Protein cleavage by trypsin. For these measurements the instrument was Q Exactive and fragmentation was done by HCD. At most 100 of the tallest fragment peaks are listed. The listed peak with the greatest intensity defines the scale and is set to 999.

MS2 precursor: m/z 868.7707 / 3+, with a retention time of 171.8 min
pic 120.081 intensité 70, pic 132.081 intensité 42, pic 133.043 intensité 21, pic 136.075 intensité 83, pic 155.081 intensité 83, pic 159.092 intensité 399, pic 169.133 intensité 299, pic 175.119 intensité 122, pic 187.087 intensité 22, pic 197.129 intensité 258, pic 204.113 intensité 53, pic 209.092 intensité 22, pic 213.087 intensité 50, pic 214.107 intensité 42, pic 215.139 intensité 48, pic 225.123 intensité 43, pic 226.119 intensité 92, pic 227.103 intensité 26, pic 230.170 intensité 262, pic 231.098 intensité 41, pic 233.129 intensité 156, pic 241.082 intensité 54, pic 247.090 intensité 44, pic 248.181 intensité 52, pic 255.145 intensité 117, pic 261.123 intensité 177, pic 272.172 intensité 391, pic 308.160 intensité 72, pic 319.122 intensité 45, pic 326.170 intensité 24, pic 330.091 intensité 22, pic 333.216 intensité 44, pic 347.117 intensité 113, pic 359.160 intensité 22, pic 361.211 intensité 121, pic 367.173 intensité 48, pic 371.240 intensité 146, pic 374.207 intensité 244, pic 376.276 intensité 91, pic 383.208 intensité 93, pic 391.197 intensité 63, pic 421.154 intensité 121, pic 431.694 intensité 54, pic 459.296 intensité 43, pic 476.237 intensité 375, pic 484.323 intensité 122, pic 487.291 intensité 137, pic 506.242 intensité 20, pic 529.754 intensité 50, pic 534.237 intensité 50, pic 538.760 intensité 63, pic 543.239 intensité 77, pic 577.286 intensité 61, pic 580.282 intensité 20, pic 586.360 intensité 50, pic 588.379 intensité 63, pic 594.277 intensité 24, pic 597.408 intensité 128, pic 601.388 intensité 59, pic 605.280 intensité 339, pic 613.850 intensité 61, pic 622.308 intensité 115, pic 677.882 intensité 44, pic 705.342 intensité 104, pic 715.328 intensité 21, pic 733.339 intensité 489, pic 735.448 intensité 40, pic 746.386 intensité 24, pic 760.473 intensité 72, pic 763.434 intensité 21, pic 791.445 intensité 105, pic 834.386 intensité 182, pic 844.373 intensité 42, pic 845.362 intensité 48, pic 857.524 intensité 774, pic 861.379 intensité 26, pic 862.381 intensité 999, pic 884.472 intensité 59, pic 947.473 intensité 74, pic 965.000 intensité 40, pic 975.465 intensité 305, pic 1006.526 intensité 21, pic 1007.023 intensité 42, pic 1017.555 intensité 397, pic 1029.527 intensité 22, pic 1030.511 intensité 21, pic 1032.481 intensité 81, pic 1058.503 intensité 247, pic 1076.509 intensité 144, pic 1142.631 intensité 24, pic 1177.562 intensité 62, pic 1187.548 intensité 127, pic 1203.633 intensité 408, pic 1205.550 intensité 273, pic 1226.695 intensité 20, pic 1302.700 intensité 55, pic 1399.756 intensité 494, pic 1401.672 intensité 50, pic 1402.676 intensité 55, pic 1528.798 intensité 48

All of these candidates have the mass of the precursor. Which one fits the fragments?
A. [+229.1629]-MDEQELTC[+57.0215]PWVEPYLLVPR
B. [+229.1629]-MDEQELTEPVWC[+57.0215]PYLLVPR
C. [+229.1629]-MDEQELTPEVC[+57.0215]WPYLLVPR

B, which is [+229.1629]-MDEQELTEPVWC[+57.0215]PYLLVPR.

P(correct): 0.99
Marked peaks: {"C(cam) immonium": 133.04, "Y immonium": 136.08, "W immonium": 159.09, "PV-CO internal": 169.13, "y1": 175.12, "PV internal": 197.13, "EP-H2O internal": 209.09, "TE-H2O internal": 213.09, "LT internal": 215.14, "EP internal": 227.10, "cleaved tag": 230.17, "TE internal": 231.10, "PY-CO internal": 233.13, "y2-NH3": 255.15, "PY internal": 261.12, "y2": 272.17, "EPV-H2O internal": 308.16, "WC[+57.0215]-CO internal": 319.12, "EPV internal": 326.17, "a1": 333.22, "WC[+57.0215] internal": 347.12, "b1": 361.21, "y3": 371.24, "PYL internal": 374.21, "PVW internal": 383.21, "C[+57.0215]PY internal": 421.15, "b2": 476.24, "y4": 484.32, "PYLL internal": 487.29, "C[+57.0215]PYL internal": 534.24, "PVWC[+57.0215] internal": 543.24, "a3": 577.29, "PYLLV internal": 586.36, "y5": 597.41, "b3": 605.28, "a4": 705.34, "b4-H2O": 715.33, "b4": 733.34, "y6": 760.47, "a5": 834.39, "b5-H2O": 844.37, "b5-NH3": 845.36, "y7": 857.52, "b5": 862.38, "a6": 947.47, "b6": 975.47, "y8": 1017.56, "b7-H2O": 1058.50, "b7": 1076.51, "a8": 1177.56, "b8-H2O": 1187.55, "y9": 1203.63, "b8": 1205.55, "y10": 1302.70, "y11": 1399.76, "b10": 1401.67, "b10 iso1": 1402.68, "y12": 1528.80}